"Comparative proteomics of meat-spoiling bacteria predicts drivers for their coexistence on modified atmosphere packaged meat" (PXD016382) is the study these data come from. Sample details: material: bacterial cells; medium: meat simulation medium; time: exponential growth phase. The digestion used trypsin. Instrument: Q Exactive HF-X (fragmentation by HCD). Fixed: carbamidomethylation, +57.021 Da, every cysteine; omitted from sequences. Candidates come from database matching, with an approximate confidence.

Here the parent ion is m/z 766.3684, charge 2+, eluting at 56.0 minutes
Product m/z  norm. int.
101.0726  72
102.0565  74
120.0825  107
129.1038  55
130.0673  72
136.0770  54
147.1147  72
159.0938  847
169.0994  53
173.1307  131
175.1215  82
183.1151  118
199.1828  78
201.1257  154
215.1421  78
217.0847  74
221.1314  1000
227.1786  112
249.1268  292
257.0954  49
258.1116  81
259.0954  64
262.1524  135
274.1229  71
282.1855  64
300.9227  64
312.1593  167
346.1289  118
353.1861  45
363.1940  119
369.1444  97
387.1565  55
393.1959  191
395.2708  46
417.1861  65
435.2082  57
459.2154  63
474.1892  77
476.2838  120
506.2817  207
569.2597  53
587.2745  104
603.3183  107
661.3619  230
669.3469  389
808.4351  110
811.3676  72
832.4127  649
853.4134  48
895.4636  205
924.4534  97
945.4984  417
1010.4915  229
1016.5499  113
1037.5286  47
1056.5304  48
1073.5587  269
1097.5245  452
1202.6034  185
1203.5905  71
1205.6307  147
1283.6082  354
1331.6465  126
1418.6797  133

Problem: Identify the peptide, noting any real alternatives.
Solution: {"TFWSDSFGQLTDK": "confident, 99%"}

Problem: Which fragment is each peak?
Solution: 101.0726 -> Q immonium, 120.0825 -> F immonium, 129.1038 -> y1-H2O, 147.1147 -> y1, 159.0938 -> W immonium, 215.1421 -> LT internal, 217.0847 -> TD internal, 221.1314 -> a2, 249.1268 -> b2, 274.1229 -> WS internal, 363.1940 -> y3, 435.2082 -> b3, 661.3619 -> y6, 808.4351 -> y7, 895.4636 -> y8, 1010.4915 -> y9, 1097.5245 -> y10, 1283.6082 -> y11
Looks chimeric with: ISEEQLYYLMSR (2+, m/z 766.39): 175.1215 -> y1, 201.1257 -> b2, 262.1524 -> y2, 393.1959 -> y3, 459.2154 -> b4, 506.2817 -> y4, 587.2745 -> b5, 669.3469 -> y5, 832.4127 -> y6, 945.4984 -> y7, 1073.5587 -> y8, 1202.6034 -> y9, 1331.6465 -> y10, 1418.6797 -> y11